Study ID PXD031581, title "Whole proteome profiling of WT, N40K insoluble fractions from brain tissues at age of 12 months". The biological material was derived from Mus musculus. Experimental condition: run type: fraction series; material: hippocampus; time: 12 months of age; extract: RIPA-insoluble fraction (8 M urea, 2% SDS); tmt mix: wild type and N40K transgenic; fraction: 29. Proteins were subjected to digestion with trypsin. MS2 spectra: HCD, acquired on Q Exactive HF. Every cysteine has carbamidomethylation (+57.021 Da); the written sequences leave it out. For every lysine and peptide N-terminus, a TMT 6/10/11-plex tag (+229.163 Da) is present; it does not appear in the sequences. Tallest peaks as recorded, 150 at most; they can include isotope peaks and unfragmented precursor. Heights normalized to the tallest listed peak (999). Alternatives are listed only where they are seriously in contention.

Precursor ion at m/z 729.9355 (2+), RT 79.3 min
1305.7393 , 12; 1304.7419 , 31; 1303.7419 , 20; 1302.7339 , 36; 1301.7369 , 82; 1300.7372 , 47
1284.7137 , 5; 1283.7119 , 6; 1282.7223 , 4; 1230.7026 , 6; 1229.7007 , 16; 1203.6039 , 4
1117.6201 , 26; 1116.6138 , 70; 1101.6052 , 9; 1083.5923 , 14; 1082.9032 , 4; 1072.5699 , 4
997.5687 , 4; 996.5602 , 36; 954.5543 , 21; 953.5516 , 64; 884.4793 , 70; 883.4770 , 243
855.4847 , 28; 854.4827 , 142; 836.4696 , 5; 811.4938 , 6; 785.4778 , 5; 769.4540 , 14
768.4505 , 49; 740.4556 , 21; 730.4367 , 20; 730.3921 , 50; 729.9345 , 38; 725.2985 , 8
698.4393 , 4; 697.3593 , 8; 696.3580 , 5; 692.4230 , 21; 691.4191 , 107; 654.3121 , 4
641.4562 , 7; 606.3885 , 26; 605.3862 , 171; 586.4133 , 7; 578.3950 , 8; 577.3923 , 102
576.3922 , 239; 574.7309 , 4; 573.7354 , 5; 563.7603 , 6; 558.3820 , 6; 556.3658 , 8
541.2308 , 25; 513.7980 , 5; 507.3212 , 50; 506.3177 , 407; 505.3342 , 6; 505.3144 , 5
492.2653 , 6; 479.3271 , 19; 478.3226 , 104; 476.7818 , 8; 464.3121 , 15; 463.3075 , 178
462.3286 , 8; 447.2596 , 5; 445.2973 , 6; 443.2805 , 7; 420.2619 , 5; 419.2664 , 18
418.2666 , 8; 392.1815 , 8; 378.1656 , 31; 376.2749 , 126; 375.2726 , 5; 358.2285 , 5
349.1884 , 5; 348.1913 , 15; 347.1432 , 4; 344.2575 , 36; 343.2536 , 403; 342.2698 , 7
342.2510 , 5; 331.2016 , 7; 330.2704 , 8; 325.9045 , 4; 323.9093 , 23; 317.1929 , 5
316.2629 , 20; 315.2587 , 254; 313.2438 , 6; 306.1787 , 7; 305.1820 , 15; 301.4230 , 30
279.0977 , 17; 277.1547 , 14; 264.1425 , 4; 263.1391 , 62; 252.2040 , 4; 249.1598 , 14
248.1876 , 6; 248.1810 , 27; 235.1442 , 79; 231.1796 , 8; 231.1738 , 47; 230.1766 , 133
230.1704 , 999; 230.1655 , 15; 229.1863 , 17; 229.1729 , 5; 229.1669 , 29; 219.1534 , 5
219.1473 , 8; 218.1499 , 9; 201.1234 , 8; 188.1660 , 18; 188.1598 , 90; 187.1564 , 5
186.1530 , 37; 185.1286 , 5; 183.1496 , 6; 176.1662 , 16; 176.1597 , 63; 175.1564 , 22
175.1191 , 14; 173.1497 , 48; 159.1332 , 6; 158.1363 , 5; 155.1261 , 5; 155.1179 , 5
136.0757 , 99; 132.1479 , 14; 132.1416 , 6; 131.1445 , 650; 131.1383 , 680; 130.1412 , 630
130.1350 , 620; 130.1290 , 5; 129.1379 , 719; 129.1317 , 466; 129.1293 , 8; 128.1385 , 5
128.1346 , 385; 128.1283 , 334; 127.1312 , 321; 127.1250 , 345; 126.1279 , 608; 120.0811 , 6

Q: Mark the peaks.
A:
m/z 376.2749: y1+
m/z 463.3075: y2+
m/z 576.3922: y3+
m/z 691.4191: y4+
m/z 854.4827: y5+
m/z 953.5516: y6+
m/z 1116.6138: y7+
m/z 343.2536: b1+
m/z 506.3177: b2+
m/z 605.3862: b3+
m/z 768.4505: b4+
m/z 883.4770: b5+
m/z 996.5602: b6+
m/z 1083.5923: b7+
m/z 445.2973: y2-H2O+
m/z 558.3820: y3-H2O+
m/z 836.4696: y5-H2O+
m/z 315.2587: a1+
m/z 478.3226: a2+
m/z 740.4556: a4+
m/z 855.4847: a5+
m/z 729.9345: precursor++
m/z 201.1234: int LS
m/z 235.1442: int YV-CO
m/z 263.1391: int YV
m/z 279.0977: int YD
m/z 378.1656: int VYD
m/z 392.1815: int YDL
m/z 541.2308: int YVYD
m/z 136.0757: immonium Y
m/z 230.1704: cleaved tag
m/z 126.1279: reporter ion
m/z 127.1250: reporter ion
m/z 127.1312: reporter ion
m/z 128.1283: reporter ion
m/z 128.1346: reporter ion
m/z 128.1385: reporter ion
m/z 129.1293: reporter ion
m/z 129.1317: reporter ion
m/z 129.1379: reporter ion
m/z 130.1290: reporter ion
m/z 130.1350: reporter ion
m/z 130.1412: reporter ion
m/z 131.1383: reporter ion
m/z 131.1445: reporter ion
m/z 132.1416: reporter ion M+1
m/z 132.1479: reporter ion M+1
m/z 231.1738: cleaved tag M+1
m/z 264.1425: int YV M+1
m/z 316.2629: a1+ M+1
m/z 344.2575: b1+ M+1
m/z 464.3121: y2+ M+1
m/z 479.3271: a2+ M+1
m/z 507.3212: b2+ M+1
m/z 577.3923: y3+ M+1
m/z 578.3950: y3+ M+2
m/z 606.3885: b3+ M+1
m/z 692.4230: y4+ M+1
m/z 730.4367: precursor++ M+1
m/z 769.4540: b4+ M+1
m/z 884.4793: b5+ M+1
m/z 954.5543: y6+ M+1
m/z 997.5687: b6+ M+1
m/z 1117.6201: y7+ M+1

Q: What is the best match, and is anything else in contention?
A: LYVYDLSK
Certainty: 99%

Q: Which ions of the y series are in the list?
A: y1, y2, y3, y4, y5, y6 and y7.

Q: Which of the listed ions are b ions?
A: b1, b2, b3, b4, b5, b6 and b7.

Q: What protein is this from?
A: Desumoylating isopeptidase 1 (Desi1, Q9CQT7), residues 11 to 18.

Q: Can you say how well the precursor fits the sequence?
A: The calculated m/z is 729.9341, so the error is +2.0 ppm.